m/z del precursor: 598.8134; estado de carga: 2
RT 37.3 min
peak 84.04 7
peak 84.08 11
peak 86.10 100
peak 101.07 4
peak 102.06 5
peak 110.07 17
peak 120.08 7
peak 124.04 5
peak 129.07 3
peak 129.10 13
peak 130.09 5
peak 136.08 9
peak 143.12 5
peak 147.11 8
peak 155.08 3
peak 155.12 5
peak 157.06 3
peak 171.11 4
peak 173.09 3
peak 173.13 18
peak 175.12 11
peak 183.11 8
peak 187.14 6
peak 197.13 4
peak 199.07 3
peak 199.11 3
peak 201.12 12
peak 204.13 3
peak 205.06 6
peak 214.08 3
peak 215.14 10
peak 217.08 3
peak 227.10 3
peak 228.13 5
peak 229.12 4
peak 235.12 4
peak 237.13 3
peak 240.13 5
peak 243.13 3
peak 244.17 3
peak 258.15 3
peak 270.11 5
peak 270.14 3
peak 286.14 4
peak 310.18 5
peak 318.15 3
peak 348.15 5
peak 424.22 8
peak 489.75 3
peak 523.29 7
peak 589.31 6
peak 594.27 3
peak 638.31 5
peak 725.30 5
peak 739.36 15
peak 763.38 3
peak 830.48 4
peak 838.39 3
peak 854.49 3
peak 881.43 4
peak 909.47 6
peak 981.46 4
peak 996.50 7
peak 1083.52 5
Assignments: 84.08 (K-NH3 immonium) | 86.10 (L/I immonium) | 129.10 (y1-H2O) | 130.09 (y1-NH3) | 136.08 (Y immonium) | 143.12 (internal GL-CO) | 147.11 (y1) | 171.11 (internal GL) | 173.13 (a2) | 183.11 (b2-H2O) | 187.14 (internal LT-CO) | 197.13 (internal LT-H2O) | 199.07 (internal TD-H2O) | 201.12 (b2) | 215.14 (internal LT) | 217.08 (internal TD) | 240.13 (internal SGL-H2O) | 258.15 (internal SGL) | 270.14 (b3-H2O) | 310.18 (y2) | 424.22 (y3) | 489.75 (y9-H2O^2+) | 523.29 (y4) | 638.31 (y5) | 739.36 (y6) | 909.47 (y8) | 996.50 (y9) | 1083.52 (y10)
Suggested sequence: LSSGLTDVNYK
Confidence: 99%
Monoisotopic mass: 1195.6085 Da
Error: +3.2 ppm
Share of listed intensity explained: 64%
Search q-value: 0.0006
Precursor neutral mass: 1195.612 Da
Termini: one end was not made by the enzyme

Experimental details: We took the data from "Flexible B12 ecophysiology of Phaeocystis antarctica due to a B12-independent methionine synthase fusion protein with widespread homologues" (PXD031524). Sample source (organism): Phaeocystis antarctica. Digestion was done with trypsin. The mass spectrometer was Q Exactive.